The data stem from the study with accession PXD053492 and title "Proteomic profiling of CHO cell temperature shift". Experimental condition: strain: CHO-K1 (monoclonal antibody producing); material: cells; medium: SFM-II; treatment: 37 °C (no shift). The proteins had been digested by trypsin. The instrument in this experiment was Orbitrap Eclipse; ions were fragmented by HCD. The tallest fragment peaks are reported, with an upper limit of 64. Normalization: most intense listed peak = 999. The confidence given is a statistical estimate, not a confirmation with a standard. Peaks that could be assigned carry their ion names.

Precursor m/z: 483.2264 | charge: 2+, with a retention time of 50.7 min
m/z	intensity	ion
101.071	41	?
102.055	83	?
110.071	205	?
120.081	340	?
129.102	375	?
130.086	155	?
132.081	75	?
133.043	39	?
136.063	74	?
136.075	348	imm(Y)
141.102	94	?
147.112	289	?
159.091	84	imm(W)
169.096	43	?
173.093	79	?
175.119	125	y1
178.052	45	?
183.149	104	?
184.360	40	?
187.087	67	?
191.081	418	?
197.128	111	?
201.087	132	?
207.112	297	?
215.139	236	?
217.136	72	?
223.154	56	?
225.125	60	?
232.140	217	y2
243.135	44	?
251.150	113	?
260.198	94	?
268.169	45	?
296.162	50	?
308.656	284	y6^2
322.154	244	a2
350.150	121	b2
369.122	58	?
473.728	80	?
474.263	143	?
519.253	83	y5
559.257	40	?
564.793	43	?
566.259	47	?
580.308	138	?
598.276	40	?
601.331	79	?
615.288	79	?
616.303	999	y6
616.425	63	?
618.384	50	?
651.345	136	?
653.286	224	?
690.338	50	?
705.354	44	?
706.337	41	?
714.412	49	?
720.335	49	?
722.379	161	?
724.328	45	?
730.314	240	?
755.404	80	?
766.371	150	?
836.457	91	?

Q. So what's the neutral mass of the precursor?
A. M = (m/z − 1.00728) × 2 = 964.438 Da.

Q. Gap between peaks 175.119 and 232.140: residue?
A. Measured gap 57.021 versus residue mass 57.021: a match to glycine (G).

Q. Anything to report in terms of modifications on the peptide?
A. No, none.

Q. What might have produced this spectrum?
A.
1. YWPTADGR (95%)

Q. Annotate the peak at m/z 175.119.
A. m/z 175.119 is due to y1, that is, the last residue (R), charge 1+.